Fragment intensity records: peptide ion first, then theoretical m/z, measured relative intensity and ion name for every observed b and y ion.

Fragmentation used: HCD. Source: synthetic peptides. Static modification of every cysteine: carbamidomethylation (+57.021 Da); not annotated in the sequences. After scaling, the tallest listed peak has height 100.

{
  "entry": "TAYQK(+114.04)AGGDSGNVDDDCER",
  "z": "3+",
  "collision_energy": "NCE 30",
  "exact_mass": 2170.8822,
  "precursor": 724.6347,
  "mzs": [1466.545, 1395.508, 1338.486, 1281.465, 1264.555, 1166.438, 1150.512, 1093.491, 1079.406, 1022.384, 1006.459, 1000.406, 918.874, 908.341, 854.856, 809.273, 777.389, 733.776, 706.352, 698.258, 694.246, 682.315, 632.781, 579.219, 575.760, 547.249, 464.192, 454.674, 336.155, 304.162, 175.119, 173.092],
  "intensities": [4.0, 7.0, 2.0, 1.0, 3.0, 8.0, 3.0, 2.0, 11.0, 9.0, 2.0, 10.0, 4.0, 29.0, 15.0, 100.0, 4.0, 4.0, 6.0, 2.0, 29.0, 3.0, 3.0, 16.0, 1.0, 3.0, 14.0, 3.0, 7.0, 3.0, 5.0, 23.0],
  "annotation": ["y14", "y13", "y12", "y11", "b12", "y10", "b11", "b10", "y9", "y8", "b9", "y17++", "y16++", "y7", "b16++", "y6", "b6", "y14++", "b5", "y13++", "y5", "b13++", "b12++", "y4", "b11++", "b10++", "y3", "y7++", "b3", "y2", "y1", "b2"]
}

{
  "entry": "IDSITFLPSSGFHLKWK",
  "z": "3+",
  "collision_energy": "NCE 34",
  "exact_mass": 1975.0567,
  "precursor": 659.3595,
  "mzs": [1547.837, 1446.789, 1299.721, 1186.637, 1089.584, 1002.552, 931.994, 915.520, 874.480, 858.498, 774.422, 723.898, 711.430, 650.364, 593.822, 574.371, 545.296, 501.780, 461.287, 356.219, 333.192, 316.150, 229.118, 147.113],
  "intensities": [3.0, 3.0, 9.0, 100.0, 14.0, 12.0, 3.0, 7.0, 5.0, 3.0, 9.0, 4.0, 9.0, 23.0, 83.0, 8.0, 9.0, 6.0, 10.0, 2.0, 21.0, 34.0, 53.0, 15.0],
  "annotation": ["y13", "y12", "y11", "y10", "y9", "y8", "y16++", "y7", "y15++", "y6", "y13++", "y12++", "y5", "y11++", "y10++", "y4", "y9++", "y8++", "y3", "y5++", "y2", "b3", "b2", "y1"]
}

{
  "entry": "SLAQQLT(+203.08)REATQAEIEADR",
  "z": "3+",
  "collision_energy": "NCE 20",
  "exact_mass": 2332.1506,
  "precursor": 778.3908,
  "mzs": [1301.670, 1032.496, 1031.506, 967.477, 931.448, 903.447, 865.931, 846.905, 803.389, 801.410, 765.892, 732.352, 694.842, 641.362, 603.310, 552.270, 528.278, 516.751, 490.226, 466.228, 400.219, 361.183, 290.146, 272.160, 201.123, 175.119],
  "intensities": [6.0, 44.0, 12.0, 18.0, 39.0, 24.0, 20.0, 20.0, 89.0, 35.0, 6.0, 100.0, 13.0, 6.0, 83.0, 3.0, 11.0, 24.0, 69.0, 14.0, 6.0, 35.0, 17.0, 12.0, 18.0, 12.0],
  "annotation": ["b10", "y9", "y16++", "y15++", "y8", "y14++", "b14++", "y13++", "y7", "b13++", "b12++", "y6", "y12++", "b6", "y5", "y10++", "b5", "y9++", "y4", "y8++", "b4", "y3", "y2", "b3", "b2", "y1"]
}

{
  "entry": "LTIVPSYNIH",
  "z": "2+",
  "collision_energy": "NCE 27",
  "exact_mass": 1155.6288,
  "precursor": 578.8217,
  "mzs": [1043.552, 942.504, 829.420, 730.352, 633.299, 546.267, 427.292, 415.214, 383.204, 365.680, 328.223, 269.161, 215.139, 156.077],
  "intensities": [2.0, 10.0, 16.0, 100.0, 3.0, 2.0, 11.0, 4.0, 2.0, 19.0, 19.0, 2.0, 19.0, 3.0],
  "annotation": ["y9", "y8", "y7", "y6", "y5", "y4", "b4", "y7++", "y3", "y6++", "b3", "y2", "b2", "y1"]
}

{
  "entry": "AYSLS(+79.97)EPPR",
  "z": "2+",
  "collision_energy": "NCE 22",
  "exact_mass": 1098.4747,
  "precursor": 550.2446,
  "mzs": [865.382, 778.349, 665.265, 514.726, 498.267, 435.224, 433.194, 389.678, 369.224, 322.140, 272.172, 235.108, 175.119],
  "intensities": [100.0, 18.0, 35.0, 27.0, 15.0, 3.0, 56.0, 5.0, 50.0, 25.0, 8.0, 48.0, 11.0],
  "annotation": ["y7", "y6", "y5", "y8++", "y4", "b4", "y7++", "y6++", "y3", "b3", "y2", "b2", "y1"]
}

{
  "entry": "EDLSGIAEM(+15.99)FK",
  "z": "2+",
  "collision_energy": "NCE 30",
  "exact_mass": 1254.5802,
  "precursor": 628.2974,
  "mzs": [1126.545, 1011.518, 898.434, 811.402, 754.380, 641.296, 615.298, 570.259, 506.263, 502.214, 445.193, 441.217, 358.161, 294.181, 245.077, 147.113],
  "intensities": [4.0, 17.0, 80.0, 81.0, 19.0, 100.0, 3.0, 20.0, 6.0, 5.0, 6.0, 16.0, 12.0, 6.0, 56.0, 10.0],
  "annotation": ["y10", "y9", "y8", "y7", "y6", "y5", "b6", "y4", "y9++", "b5", "b4", "y3", "b3", "y2", "b2", "y1"]
}

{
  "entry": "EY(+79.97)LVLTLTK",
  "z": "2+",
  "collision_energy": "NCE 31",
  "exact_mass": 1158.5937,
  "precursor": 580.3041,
  "mzs": [1030.558, 799.364, 787.529, 674.445, 585.232, 575.376, 486.164, 462.292, 373.080, 361.245, 248.160, 147.113],
  "intensities": [5.0, 2.0, 30.0, 46.0, 7.0, 100.0, 14.0, 73.0, 18.0, 36.0, 49.0, 18.0],
  "annotation": ["y8", "b6", "y7", "y6", "b4", "y5", "b3", "y4", "b2", "y3", "y2", "y1"]
}

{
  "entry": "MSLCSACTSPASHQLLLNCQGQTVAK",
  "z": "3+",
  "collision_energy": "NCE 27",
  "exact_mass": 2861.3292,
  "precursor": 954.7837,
  "mzs": [1864.970, 1696.880, 1609.848, 1472.789, 1366.152, 1344.730, 1322.636, 1266.094, 1231.646, 1186.078, 1142.562, 1130.503, 1118.562, 1107.044, 1027.028, 1005.478, 998.374, 976.505, 932.989, 891.435, 884.462, 872.894, 848.944, 816.352, 810.294, 805.428, 759.810, 731.405, 650.264, 616.327, 603.346, 579.227, 559.785, 546.325, 503.243, 492.194, 418.266, 332.164, 317.218, 219.080, 218.150, 147.113],
  "intensities": [3.0, 2.0, 6.0, 12.0, 8.0, 19.0, 11.0, 72.0, 30.0, 100.0, 64.0, 2.0, 44.0, 74.0, 40.0, 51.0, 2.0, 42.0, 57.0, 21.0, 4.0, 3.0, 6.0, 6.0, 3.0, 9.0, 4.0, 10.0, 4.0, 2.0, 20.0, 3.0, 2.0, 3.0, 3.0, 13.0, 16.0, 16.0, 11.0, 32.0, 17.0, 7.0],
  "annotation": ["y17", "y15", "y14", "y13", "y25++", "y12", "y24++", "y23++", "y11", "y22++", "y21++", "b20++", "y10", "y20++", "y19++", "y9", "b9", "y18++", "y17++", "y8", "y16++", "b16++", "y15++", "b15++", "b7", "y14++", "b14++", "y7", "b6", "y11++", "y6", "b5", "y10++", "y5", "y9++", "b4", "y4", "b3", "y3", "b2", "y2", "y1"]
}